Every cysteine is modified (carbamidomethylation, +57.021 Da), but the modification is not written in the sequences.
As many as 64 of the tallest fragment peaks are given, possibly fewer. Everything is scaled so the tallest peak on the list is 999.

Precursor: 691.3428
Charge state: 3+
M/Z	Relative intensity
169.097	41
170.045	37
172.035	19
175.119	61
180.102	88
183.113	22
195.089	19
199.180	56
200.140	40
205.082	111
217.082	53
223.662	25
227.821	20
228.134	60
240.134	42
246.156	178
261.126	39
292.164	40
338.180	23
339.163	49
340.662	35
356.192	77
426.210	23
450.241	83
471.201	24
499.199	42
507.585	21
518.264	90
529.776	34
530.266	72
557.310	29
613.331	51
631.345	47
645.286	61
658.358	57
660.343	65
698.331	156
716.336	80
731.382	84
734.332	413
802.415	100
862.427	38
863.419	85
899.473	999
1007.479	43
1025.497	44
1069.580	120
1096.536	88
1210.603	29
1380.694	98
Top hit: QVQCISFIAYKPPSFTDA, probability 99%
Mods: only the fixed ones | Molecular formula: C95H142N22O28S | Calculated monoisotopic mass: 2071.0085 Da | Intensity explained: 34% | Bond coverage: 9 of 17 | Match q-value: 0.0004 | Measured neutral mass: 2071.007 Da
Peak labels: {"200.14": "a2", "205.08": "y2", "228.13": "b2", "338.18": "b3-H2O", "339.16": "b3-NH3", "356.19": "b3", "499.20": "b4-NH3", "645.29": "int. PPSFTD", "698.33": "b6-H2O", "716.34": "b6", "734.33": "y7", "862.43": "y8", "863.42": "b7", "1007.48": "y9-H2O", "1025.50": "y9", "1096.54": "y10", "1210.60": "b10"}

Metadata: Species sampled: Arabidopsis thaliana. Experimental condition: material: seedlings; time: 14 days; extract: anti-GFP co-immunoprecipitate. Digest: trypsin. Run on Q Exactive. Fragment m/z values are singly charged equivalents where a charge could be assigned, and as recorded otherwise.